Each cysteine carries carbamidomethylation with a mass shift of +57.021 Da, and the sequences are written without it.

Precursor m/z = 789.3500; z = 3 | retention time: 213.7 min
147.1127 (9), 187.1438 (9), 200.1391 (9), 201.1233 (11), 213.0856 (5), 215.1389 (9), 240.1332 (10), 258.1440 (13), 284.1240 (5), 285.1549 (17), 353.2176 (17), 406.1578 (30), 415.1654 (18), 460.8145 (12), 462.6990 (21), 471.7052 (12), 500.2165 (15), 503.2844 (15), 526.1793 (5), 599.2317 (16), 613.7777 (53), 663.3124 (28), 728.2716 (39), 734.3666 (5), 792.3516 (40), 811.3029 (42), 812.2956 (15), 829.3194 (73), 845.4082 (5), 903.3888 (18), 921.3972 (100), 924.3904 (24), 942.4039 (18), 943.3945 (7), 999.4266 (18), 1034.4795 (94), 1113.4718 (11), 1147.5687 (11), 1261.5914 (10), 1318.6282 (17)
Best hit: [Acetyl]-M[Oxidation]AEDEAETIGNLIEECGGLEK, fairly confident, 90%
Molecular formula: C96H156N24O41S2
Precursor error: -0.8 ppm
Bonds covered: 8 of 20
Source protein: Importin subunit alpha-3 (KPNA4, O00629)
Location: 441-461
Observed mass: 2365.028 Da
Peak identities:
  147.1127 y1 +K
  503.2844 y5
  663.3124 y6 +C
  792.3516 y7 +E
  921.3972 y8 +E
  1034.4795 y9 +I
  1147.5687 y10 +L
  1318.6282 y12 +GN
  258.1440 y2-H2O
  903.3888 y8-H2O
  187.1438 internal TI-CO
  215.1389 internal TI
  285.1549 internal IGN

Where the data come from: Biological source: Homo sapiens. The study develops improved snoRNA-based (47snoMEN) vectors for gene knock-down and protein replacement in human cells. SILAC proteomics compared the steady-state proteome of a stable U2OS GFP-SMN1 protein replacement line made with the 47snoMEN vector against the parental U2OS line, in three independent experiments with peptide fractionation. Sample details: strain: U2OS; material: whole cell lysate; method: SILAC (light vs heavy arginine), Q Exactive Top10 DDA. Peptides were produced with trypsin as the protease. Fragmentation = HCD.